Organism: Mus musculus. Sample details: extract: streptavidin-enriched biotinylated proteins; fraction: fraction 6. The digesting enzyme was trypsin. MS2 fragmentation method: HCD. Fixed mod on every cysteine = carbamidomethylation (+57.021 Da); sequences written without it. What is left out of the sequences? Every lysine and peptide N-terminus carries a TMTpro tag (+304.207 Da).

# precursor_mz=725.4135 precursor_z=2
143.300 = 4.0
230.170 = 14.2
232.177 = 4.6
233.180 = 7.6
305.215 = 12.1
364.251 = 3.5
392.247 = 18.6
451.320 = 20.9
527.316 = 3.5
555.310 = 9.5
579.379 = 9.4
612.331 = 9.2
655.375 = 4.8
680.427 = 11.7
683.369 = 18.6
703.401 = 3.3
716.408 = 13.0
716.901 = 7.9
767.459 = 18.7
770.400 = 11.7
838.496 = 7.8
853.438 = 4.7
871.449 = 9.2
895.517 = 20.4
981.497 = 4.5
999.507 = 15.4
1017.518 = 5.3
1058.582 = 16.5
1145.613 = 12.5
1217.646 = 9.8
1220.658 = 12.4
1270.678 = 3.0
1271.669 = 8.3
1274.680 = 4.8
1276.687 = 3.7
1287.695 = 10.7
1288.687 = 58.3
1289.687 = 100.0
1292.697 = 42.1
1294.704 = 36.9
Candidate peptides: {"SYGASTQK": "99%"}
Calculated mass: 1448.8120 Da | Share of listed intensity explained: 42% | Bonds covered: 7 of 7 | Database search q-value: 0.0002
Labelled peaks: whole tag at 305.215 | a1 at 364.251 | b1 at 392.247 | y1 at 451.320 | a2 at 527.316 | b2 at 555.310 | y2 at 579.379 | b3 at 612.331 | a4 at 655.375 | y3 at 680.427 | b4 at 683.369 | prec-H2O^2 at 716.408 | prec-NH3^2 at 716.901 | y4 at 767.459 | b5 at 770.400 | y5 at 838.496 | b6-H2O at 853.438 | b6 at 871.449 | y6 at 895.517 | b7-H2O at 981.497 | b7 at 999.507 | y7 at 1058.582